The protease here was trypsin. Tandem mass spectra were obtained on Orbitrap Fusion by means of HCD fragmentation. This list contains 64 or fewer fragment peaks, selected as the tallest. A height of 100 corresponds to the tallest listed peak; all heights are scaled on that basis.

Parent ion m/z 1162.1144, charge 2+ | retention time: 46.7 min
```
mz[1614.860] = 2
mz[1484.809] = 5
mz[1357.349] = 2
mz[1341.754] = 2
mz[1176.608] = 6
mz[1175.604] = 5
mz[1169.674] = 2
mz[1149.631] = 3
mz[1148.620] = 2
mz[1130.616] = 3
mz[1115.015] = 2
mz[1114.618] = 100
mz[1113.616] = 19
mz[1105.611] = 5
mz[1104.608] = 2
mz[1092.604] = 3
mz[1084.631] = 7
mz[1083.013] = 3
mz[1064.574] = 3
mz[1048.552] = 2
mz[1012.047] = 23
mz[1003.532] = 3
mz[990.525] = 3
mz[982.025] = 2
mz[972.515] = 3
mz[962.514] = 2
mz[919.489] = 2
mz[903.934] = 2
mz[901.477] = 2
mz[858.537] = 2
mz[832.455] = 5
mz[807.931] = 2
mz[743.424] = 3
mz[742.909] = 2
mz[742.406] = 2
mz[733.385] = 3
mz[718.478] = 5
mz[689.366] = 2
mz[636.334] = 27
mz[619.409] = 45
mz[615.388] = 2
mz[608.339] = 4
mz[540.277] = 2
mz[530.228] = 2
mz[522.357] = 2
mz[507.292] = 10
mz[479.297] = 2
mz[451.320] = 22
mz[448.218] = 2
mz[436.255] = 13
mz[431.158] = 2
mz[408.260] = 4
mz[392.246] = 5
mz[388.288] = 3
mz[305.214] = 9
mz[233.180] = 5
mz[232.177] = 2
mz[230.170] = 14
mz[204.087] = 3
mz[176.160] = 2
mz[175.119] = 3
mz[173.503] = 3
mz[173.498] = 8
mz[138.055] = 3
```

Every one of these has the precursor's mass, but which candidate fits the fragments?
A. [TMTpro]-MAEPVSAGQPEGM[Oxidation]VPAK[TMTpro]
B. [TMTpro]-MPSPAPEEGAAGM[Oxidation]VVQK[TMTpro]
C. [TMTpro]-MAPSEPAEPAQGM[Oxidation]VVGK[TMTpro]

Which one? A, [TMTpro]-MAEPVSAGQPEGM[Oxidation]VPAK[TMTpro]. Series b and y, matched ions: 13 for A, 2 for B and 3 for C.

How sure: 0.99
Peak annotations:
ion	m/z
y3	619.41
b3	636.33
y1	451.32
b1	436.26
b2	507.29
cleaved tag	305.21
y8-CH4SO	1084.63
b9 13C	1176.61
b5	832.46
y4	718.48
b9	1175.60
a1	408.26
a3	608.34
y8-H2O	1130.62
b7-H2O	972.52
b7	990.53
y8 13C	1149.63
b4	733.39
y2	522.36
a2	479.30
y8	1148.62
b6	919.49
y6-CH4SO	858.54
PEGM[Oxidation]V internal	530.23
PVSAGQ internal	540.28
b6-H2O	901.48
PEGM[Oxidation] internal	431.16